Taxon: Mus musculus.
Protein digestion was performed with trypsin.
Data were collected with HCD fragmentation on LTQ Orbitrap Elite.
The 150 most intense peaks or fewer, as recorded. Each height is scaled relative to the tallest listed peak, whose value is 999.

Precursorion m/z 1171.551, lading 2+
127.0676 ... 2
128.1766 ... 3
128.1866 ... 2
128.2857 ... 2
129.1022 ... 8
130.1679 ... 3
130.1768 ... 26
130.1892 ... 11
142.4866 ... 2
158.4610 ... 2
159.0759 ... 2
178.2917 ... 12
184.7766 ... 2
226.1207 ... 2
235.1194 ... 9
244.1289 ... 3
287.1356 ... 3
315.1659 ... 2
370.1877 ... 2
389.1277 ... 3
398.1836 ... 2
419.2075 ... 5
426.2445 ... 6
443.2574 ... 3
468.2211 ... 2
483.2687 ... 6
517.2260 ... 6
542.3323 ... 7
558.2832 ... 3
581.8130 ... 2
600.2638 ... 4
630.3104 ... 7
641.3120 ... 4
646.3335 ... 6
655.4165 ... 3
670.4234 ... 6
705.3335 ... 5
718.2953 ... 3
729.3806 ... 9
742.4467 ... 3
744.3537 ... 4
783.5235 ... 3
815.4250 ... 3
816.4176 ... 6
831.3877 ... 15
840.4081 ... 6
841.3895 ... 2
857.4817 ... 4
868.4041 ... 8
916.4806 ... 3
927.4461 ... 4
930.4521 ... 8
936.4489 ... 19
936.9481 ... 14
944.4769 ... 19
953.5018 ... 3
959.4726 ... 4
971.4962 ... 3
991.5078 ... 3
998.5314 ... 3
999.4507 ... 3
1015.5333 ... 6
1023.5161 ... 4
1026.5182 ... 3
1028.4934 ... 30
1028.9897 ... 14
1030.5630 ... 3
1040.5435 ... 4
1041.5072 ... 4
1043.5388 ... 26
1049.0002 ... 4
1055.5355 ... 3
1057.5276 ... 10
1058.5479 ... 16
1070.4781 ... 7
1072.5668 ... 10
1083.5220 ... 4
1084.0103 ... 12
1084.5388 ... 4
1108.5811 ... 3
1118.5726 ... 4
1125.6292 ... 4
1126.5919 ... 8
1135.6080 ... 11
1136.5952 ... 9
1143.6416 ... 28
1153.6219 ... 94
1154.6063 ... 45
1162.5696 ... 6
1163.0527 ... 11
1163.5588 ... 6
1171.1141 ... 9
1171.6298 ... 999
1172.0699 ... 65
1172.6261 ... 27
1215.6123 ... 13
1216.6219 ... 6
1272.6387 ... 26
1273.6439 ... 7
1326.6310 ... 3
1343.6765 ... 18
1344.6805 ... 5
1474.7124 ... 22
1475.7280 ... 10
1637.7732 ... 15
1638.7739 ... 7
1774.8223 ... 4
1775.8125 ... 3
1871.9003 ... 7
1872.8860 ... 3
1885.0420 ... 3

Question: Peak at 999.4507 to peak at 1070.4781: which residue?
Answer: The gap amounts to 71.0274; the matching residue is alanine (A) at residue mass 71.0371.

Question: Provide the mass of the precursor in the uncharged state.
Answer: Evaluating 2 × (m/z − 1.00728) gives 2341.087 Da.

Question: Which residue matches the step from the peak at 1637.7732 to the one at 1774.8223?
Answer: It works out to 137.0491, which fits histidine (H) (residue mass 137.0589).

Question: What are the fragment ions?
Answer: 426.2445 is y4, 483.2687 is y5 +G, 646.3335 is y6 +Y, 1118.5726 is y11, 1215.6123 is y12 +P, 1272.6387 is y13 +G, 1343.6765 is y14 +A, 1474.7124 is y15 +M, 1637.7732 is y16 +Y, 1774.8223 is y17 +H, 1871.9003 is y18 +P, 936.4489 is y18++, 1028.4934 is y20++ +PS, 159.0759 is b2 +SA, 287.1356 is b3 +Q, 705.3335 is b7, 868.4041 is b8 +Y, 999.4507 is b9 +M, 1070.4781 is b10 +A, 1326.6310 is y14-NH3, 927.4461 is y18-H2O++, 1083.5220 is y21-H2O++, 1084.0103 is y21-NH3++, 840.4081 is a8, 1163.0527 is precursor-NH3++, 226.1207 is internal AGP, 398.1836 is internal PHY, 419.2075 is internal PSPH, 600.2638 is internal PHYMA, 936.9481 is y18++ 13C, 1028.9897 is y20++ 13C, 1163.5588 is precursor-NH3++ 13C, 1216.6219 is y12 13C, 1273.6439 is y13 13C, 1344.6805 is y14 13C, 1475.7280 is y15 13C, 1638.7739 is y16 13C, 1775.8125 is y17 13C

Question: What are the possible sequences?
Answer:
#1 SAQPSPHYMAGPSSGQIYGPGPR (99%)

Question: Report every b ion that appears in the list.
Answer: b2, b3, b7, b8, b9 and b10.

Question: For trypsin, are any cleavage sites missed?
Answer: No.